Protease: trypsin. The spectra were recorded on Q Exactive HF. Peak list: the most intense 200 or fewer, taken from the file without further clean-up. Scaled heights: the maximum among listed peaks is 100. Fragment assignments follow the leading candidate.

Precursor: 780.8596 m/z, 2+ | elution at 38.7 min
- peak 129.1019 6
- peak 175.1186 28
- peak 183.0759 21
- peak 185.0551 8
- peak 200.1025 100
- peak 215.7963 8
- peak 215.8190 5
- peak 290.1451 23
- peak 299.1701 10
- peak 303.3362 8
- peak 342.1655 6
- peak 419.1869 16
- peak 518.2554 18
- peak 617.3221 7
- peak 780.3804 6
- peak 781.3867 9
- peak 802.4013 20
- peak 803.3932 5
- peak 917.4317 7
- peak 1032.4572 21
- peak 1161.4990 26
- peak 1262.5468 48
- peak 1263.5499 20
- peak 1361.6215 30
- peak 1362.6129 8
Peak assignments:
- y(1) +R, 175.1186
- y(2) +N[Deamidated], 290.1451
- y(3) +E, 419.1869
- y(4) +V, 518.2554
- y(5) +V, 617.3221
- y(7) +GQ, 802.4013
- y(8) +D, 917.4317
- y(9) +D, 1032.4572
- y(10) +E, 1161.4990
- y(11) +T, 1262.5468
- y(12) +V, 1361.6215
- b(2) +AQ, 200.1025
- b(3) +V, 299.1701
- b(2)-NH3, 183.0759
- y(11) isotope, 1263.5499
- y(12) isotope, 1362.6129
Plausible peptides:
1) AQVTEDDGQVVEN[Deamidated]R, 0.99
Elemental formula: C62H101N19O28
Mass error: -1.1 ppm
Cleavages seen: 11 of 13
Protein: Protocadherin Fat 4 (FAT4, A0A2B4T2G2)
Position in protein: 3697-3710